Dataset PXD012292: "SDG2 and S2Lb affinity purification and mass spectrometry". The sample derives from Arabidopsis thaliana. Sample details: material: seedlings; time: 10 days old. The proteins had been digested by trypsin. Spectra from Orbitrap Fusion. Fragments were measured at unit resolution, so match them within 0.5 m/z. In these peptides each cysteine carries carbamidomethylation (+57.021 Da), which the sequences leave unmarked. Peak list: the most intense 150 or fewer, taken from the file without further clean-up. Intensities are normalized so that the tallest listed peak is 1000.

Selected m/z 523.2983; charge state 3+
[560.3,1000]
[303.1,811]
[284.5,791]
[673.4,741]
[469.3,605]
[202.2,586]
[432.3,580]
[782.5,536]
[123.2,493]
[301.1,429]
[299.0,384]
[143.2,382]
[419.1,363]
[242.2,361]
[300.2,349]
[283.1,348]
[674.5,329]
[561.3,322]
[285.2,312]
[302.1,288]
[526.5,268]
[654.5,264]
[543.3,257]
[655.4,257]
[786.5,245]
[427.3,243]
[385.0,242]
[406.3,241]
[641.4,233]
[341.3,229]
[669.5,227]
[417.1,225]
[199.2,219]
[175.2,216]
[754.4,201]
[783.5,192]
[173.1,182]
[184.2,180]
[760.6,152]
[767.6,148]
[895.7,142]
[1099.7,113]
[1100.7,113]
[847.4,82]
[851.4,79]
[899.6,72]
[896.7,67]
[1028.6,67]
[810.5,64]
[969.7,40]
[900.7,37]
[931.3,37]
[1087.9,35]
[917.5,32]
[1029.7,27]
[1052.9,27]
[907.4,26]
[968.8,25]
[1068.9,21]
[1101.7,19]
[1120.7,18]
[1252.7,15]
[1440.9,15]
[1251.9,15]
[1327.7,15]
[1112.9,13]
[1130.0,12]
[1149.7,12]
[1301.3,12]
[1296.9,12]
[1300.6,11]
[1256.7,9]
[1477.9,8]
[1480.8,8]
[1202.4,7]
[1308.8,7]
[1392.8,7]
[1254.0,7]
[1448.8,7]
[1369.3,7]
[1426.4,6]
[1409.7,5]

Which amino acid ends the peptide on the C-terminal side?
R = arginine.

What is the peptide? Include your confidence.
GAIQVAELLLQEGAR
Assignment confidence: 0.99

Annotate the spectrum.
175.2 (y1) | 303.1 (y3) | 432.3 (y4) | 560.3 (y5) | 673.4 (y6) | 786.5 (y7) | 899.6 (y8) | 1028.6 (y9) | 1099.7 (y10) | 242.2 (b3) | 469.3 (b5) | 669.5 (b7) | 782.5 (b8) | 895.7 (b9) | 285.2 (y3-H2O) | 543.3 (y5-NH3) | 641.4 (a7) | 754.4 (a8) | 561.3 (y5 13C) | 674.5 (y6 13C) | 783.5 (b8 13C) | 896.7 (b9 13C) | 900.7 (y8 13C) | 1029.7 (y9 13C)